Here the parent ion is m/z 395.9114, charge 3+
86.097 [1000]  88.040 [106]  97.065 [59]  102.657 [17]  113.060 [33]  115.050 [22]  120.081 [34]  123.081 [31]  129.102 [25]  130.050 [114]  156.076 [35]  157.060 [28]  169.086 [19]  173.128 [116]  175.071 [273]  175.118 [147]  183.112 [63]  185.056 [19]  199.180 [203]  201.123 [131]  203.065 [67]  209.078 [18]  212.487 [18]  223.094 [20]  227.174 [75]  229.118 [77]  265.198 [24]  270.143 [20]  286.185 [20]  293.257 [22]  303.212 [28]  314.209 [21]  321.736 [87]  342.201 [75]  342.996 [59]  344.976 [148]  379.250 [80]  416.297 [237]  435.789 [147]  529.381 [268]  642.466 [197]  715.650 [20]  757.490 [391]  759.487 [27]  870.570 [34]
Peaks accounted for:
ion	m/z
y1	175.118
y2	303.212
y3	416.297
y4	529.381
y4++	265.198
y5	642.466
y5++	321.736
y6	757.490
y6++	379.250
y7	870.570
y7++	435.789
b2	203.065
y2-NH3	286.185
b2-H2O	185.056
a1	88.040
a2	175.071
internal-SL-CO	173.128
internal-SL-H2O	183.112
internal-LI-CO	199.180
internal-SL	201.123
internal-LI	227.174
internal-ID	229.118
internal-SLI	314.209
internal-LID	342.201
immonium L/I	86.097
Peptide call: DSLIDIILKR
Chance of being right: 0.99
Mods: none
Chemical formula: C53H96N14O16
Calculated mass: 1184.7129 Da
Mass error: -0.4 ppm
Explained intensity: 83%
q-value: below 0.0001
Source protein: THO complex subunit HPR1 (HPR1, P17629)
Protein positions: 62-71
Residues the ladder does not order: D1-S2

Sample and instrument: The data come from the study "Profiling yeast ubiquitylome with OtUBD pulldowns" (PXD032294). The biological material was derived from Saccharomyces cerevisiae. Experimental condition: material: whole cell lysate, affinity pulldown eluate; medium: YPD; time: mid-exponential phase. Digested with trypsin. Acquired on Q Exactive.